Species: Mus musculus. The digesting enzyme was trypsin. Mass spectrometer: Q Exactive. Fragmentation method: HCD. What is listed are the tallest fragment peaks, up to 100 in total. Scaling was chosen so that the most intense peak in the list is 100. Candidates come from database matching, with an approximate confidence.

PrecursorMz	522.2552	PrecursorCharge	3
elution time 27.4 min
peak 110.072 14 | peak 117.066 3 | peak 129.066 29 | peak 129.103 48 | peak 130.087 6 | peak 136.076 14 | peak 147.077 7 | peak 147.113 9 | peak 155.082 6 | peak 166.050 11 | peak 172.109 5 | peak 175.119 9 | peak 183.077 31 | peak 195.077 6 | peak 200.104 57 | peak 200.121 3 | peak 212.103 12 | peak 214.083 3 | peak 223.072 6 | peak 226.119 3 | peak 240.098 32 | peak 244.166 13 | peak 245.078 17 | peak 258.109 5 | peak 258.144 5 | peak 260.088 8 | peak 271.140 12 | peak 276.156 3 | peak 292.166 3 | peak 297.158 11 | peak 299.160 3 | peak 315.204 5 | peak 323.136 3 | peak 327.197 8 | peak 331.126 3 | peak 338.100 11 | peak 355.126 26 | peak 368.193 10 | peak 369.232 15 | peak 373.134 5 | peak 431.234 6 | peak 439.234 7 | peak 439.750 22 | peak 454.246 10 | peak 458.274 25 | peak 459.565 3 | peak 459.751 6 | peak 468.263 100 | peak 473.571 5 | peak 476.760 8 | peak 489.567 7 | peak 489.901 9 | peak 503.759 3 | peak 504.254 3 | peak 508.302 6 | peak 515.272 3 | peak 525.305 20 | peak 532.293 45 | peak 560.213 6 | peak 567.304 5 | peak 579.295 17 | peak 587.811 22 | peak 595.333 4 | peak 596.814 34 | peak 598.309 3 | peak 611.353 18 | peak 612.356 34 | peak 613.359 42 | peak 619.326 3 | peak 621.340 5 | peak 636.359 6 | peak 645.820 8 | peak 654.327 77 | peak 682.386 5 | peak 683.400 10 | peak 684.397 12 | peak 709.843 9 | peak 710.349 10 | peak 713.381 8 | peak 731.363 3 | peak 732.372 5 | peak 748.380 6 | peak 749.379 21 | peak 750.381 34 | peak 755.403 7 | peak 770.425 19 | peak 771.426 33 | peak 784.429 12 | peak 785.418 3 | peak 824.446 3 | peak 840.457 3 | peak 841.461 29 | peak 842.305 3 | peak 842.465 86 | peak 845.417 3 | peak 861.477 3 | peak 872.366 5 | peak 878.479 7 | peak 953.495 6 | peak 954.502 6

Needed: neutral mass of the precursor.
Result 1563.744 Da; calc: (m/z − 1.00728) × 3.

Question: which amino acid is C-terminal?
Arginine [R].

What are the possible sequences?
EQDEQGPQQRPPR
Chance of being right: 99%

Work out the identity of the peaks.
- 175.12: y1
- 240.10: b2-H2O
- 258.11: b2
- 327.20: y5²⁺
- 355.13: b3-H2O
- 373.13: b3
- 439.75: y7²⁺
- 459.75: y8-NH3²⁺
- 468.26: y8²⁺
- 508.30: y4-NH3
- 532.29: y9²⁺
- 587.81: y10-H2O²⁺
- 596.81: y10²⁺
- 636.36: y5-NH3
- 645.82: y11-NH3²⁺
- 654.33: y11²⁺
- 709.84: y12-NH3²⁺
- 710.35: y12-NH3²⁺ M+1
- 861.48: y7-NH3